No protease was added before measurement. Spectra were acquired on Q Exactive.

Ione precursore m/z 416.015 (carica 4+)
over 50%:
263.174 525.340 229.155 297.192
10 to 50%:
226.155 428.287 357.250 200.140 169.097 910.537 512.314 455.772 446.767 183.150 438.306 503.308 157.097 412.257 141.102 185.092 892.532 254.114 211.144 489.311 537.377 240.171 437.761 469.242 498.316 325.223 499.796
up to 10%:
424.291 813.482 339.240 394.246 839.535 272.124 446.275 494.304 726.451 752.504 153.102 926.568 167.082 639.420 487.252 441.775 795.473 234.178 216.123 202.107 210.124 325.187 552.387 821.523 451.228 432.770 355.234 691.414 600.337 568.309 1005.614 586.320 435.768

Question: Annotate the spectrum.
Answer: 229.155 y2, 357.250 y3, 428.287 y4, 525.340 y5, 263.174 y5(2+), 211.144 b2, 339.240 b3, 438.306 b4, 537.377 b5, 752.504 b7, 512.314 b10(2+), 1005.614 b10-H2O, 503.308 b10-H2O(2+), 183.150 a2, 141.102 int. PA-CO, 157.097 int. SP-CO, 167.082 int. SP-H2O, 169.097 int. PA, 185.092 int. SP, 200.140 int. AK, 226.155 int. PK, 254.114 int. SPS-H2O, 272.124 int. SPS, 297.192 int. PAK, 325.223 int. PKV, 394.246 int. PAKP, 412.257 int. VKSP, 424.291 int. PKVV, 552.387 int. PKVVK, 639.420 int. PKVVKS

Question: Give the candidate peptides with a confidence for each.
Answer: IPKVVKSPSSLPAKPL
Conf.: 0.98
Other contenders: -

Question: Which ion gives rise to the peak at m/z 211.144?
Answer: The ion b2 accounts for m/z 211.144: the first 2 residues (IP), charge 1+.

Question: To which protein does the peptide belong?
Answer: SLAM family member 7 (Slamf7, Q8BHK6, Mus musculus), residues 307 to 322.

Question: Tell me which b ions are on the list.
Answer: b2, b3, b4, b5, b7 and b10.

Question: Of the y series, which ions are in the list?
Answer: y2, y3, y4 and y5.